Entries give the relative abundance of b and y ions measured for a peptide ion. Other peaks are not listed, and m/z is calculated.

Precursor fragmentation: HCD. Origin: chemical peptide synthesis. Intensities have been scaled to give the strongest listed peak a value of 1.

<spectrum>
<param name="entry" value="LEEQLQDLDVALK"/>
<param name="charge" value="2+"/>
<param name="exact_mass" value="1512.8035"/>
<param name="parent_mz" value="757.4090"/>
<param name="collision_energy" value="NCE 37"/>
<mz_values>1400.73 1271.68 1142.64 1084.52 1014.58 901.50 856.40 773.44 741.38 658.41 613.32 545.33 507.80 500.24 451.25 430.30 372.18 331.23 260.20 243.13 147.11</mz_values>
<intensity_values>0.01 0.04 0.03 0.01 0.16 0.18 0.01 0.26 0.01 0.18 0.03 0.23 0.01 0.12 0.01 0.38 0.21 0.48 0.29 1.00 0.31</intensity_values>
<annotation>"y12" "y11" "y10" "b9" "y9" "y8" "b7" "y7" "b6" "y6" "b5" "y5" "y9²⁺" "b4" "y8²⁺" "y4" "b3" "y3" "y2" "b2" "y1"</annotation>
</spectrum>

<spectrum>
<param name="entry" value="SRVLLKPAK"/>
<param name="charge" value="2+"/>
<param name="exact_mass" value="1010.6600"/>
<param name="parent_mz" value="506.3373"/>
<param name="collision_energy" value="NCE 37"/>
<mz_values>865.56 794.52 697.47 669.47 569.38 556.38 456.29 443.30 433.28 397.77 343.21 315.20 244.14 218.15 147.11</mz_values>
<intensity_values>0.08 0.01 1.00 0.03 0.29 0.02 0.13 0.04 0.06 0.21 0.04 0.57 0.07 0.20 0.33</intensity_values>
<annotation>"b8" "b7" "b6" "y6" "b5" "y5" "b4" "y4" "b8²⁺" "b7²⁺" "b3" "y3" "b2" "y2" "y1"</annotation>
</spectrum>

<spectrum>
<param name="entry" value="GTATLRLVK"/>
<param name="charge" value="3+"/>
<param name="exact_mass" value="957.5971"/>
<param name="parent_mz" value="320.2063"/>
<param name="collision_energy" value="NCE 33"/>
<mz_values>729.50 628.45 515.37 400.77 365.25 359.27 314.73 246.18 159.08 147.11</mz_values>
<intensity_values>0.46 0.61 0.24 0.17 0.27 0.06 0.13 0.12 0.27 1.00</intensity_values>
<annotation>"y6" "y5" "y4" "y7²⁺" "y6²⁺" "y3" "y5²⁺" "y2" "b2" "y1"</annotation>
</spectrum>

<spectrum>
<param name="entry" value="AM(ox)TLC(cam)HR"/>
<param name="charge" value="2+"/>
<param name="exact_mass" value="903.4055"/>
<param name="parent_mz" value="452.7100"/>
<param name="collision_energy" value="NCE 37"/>
<mz_values>686.34 585.29 472.21 343.67 320.13 312.18 293.15 219.08 175.12</mz_values>
<intensity_values>1.00 0.73 0.89 0.05 0.06 0.32 0.07 0.27 0.95</intensity_values>
<annotation>"y5" "y4" "y3" "y5²⁺" "b3" "y2" "y4²⁺" "b2" "y1"</annotation>
</spectrum>

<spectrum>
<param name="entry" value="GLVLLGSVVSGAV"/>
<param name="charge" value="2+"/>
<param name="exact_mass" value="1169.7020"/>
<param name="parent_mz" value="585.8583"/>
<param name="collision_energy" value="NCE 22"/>
<mz_values>1053.63 838.54 788.45 739.47 675.37 640.40 531.31 496.35 432.25 383.27 333.18 270.18 189.12 171.11 118.09</mz_values>
<intensity_values>0.31 0.37 0.46 0.32 0.88 0.23 0.41 0.96 0.38 0.86 0.54 1.00 0.26 0.15 0.77</intensity_values>
<annotation>"b12" "b9" "y9" "b8" "y8" "b7" "y6" "b5" "y5" "b4" "y4" "b3" "y2" "b2" "y1"</annotation>
</spectrum>

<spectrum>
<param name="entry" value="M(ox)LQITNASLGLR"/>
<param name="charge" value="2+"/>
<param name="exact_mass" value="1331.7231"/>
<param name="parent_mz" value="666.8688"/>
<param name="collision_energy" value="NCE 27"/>
<mz_values>1072.61 944.55 831.47 730.42 616.38 545.34 458.31 389.19 345.22 288.20 261.13 175.12</mz_values>
<intensity_values>0.42 0.73 1.00 0.29 0.17 0.21 0.07 0.48 0.15 0.08 0.54 0.21</intensity_values>
<annotation>"y10" "y9" "y8" "y7" "y6" "y5" "y4" "b3" "y3" "y2" "b2" "y1"</annotation>
</spectrum>

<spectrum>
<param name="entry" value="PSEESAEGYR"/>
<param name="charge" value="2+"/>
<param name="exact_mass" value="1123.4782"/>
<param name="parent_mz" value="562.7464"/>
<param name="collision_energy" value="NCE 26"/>
<mz_values>1027.43 940.40 811.36 730.29 682.32 595.28 530.21 524.25 443.18 395.20 338.18 314.13 185.09 175.12</mz_values>
<intensity_values>1.00 0.85 0.46 0.08 0.63 0.24 0.06 0.28 0.40 0.27 0.04 0.27 0.57 0.13</intensity_values>
<annotation>"y9" "y8" "y7" "b7" "y6" "y5" "b5" "y4" "b4" "y3" "y2" "b3" "b2" "y1"</annotation>
</spectrum>

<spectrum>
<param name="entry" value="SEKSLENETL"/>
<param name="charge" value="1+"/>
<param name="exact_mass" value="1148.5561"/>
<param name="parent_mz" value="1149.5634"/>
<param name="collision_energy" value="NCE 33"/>
<mz_values>1018.47 933.49 917.42 674.34 545.29 432.21 345.18</mz_values>
<intensity_values>0.37 0.44 0.52 0.98 0.75 1.00 0.51</intensity_values>
<annotation>"b9" "y8" "b8" "b6" "b5" "b4" "b3"</annotation>
</spectrum>

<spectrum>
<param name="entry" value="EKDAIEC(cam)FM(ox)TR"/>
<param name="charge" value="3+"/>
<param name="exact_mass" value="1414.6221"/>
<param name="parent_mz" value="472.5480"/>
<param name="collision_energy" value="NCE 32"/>
<mz_values>859.34 846.37 730.30 686.34 570.27 557.29 444.21 423.20 373.17 365.65 285.64 276.17 258.14 212.10 175.12</mz_values>
<intensity_values>0.23 0.04 0.76 0.09 1.00 0.18 0.22 0.69 0.10 0.21 0.13 0.43 0.16 0.01 0.26</intensity_values>
<annotation>"y6" "b7" "y5" "b6" "y4" "b5" "b4" "y3" "b3" "y5²⁺" "y4²⁺" "y2" "b2" "y3²⁺" "y1"</annotation>
</spectrum>